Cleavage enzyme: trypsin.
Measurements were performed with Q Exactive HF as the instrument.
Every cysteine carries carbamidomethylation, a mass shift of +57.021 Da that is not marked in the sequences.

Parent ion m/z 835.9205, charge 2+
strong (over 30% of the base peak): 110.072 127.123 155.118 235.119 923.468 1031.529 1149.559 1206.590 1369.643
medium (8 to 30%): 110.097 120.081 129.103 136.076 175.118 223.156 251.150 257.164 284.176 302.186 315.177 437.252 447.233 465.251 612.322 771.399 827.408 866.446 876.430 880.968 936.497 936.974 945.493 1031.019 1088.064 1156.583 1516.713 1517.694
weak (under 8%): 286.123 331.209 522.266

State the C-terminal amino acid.
Arginine, written R.

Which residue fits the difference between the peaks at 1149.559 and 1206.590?
Difference 57.031, in line with glycine (G) (residue mass 57.021).

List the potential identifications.
[Delta:H(2)C(2)]-KFYGPEGPYGVFAGR (prob. 90%)

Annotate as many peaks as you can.
120.081 (immonium F); 127.123 (a1); 136.076 (immonium Y); 155.118 (b1); 175.118 (y1); 284.176 (b2-H2O); 302.186 (b2); 437.252 (a3); 447.233 (b3-H2O); 465.251 (b3); 522.266 (b4); 827.408 (precursor-NH3(2+)); 866.446 (y8); 923.468 (y9); 1149.559 (y11); 1206.590 (y12); 1369.643 (y13); 1516.713 (y14)

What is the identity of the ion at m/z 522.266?
That peak, m/z 522.266, is b4: the first 4 residues (KFYG), charge 1+.

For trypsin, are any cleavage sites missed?
Cleavage did not occur after K1; the total is 1.

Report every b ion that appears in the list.
b1, b2, b3 and b4.

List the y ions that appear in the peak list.
y1, y8, y9, y11, y12, y13 and y14.